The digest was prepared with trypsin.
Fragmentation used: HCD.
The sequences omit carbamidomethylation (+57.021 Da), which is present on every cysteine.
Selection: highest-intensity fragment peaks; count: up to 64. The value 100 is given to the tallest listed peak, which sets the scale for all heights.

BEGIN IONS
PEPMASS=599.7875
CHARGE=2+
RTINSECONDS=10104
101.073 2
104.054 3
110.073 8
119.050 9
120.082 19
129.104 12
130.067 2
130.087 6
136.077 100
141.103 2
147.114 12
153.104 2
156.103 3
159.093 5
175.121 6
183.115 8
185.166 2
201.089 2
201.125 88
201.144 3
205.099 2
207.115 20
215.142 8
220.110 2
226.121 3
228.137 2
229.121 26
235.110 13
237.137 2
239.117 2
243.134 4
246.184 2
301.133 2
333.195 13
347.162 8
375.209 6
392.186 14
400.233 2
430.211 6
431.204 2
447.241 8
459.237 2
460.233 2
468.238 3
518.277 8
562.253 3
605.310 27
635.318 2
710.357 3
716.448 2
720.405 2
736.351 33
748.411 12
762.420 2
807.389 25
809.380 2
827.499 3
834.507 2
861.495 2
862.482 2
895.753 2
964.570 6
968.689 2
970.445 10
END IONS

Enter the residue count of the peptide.
10 residues long.

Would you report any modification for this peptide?
Negative.

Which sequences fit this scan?
DLYAMSANWK (very high)

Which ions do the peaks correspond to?
M immonium = 104.054, y1-H2O+ = 129.104, y1-NH3+ = 130.087, Y immonium = 136.077, y1+ = 147.114, W immonium = 159.093, a2+ = 201.125, internal YA-CO = 207.115, b2+ = 229.121, internal YA = 235.110, internal NW = 301.133, y2+ = 333.195, b3+ = 392.186, y3-NH3+ = 430.211, y3+ = 447.241, y4+ = 518.277, y5+ = 605.310, y6+ = 736.351, y7+ = 807.389
Further peaks fit a co-eluting peptide: YRDTVLLPQTSFPMK [z=3] - y3+ = 375.209, b5+ = 635.318, y6+ = 710.357, b6+ = 748.411, b7+ = 861.495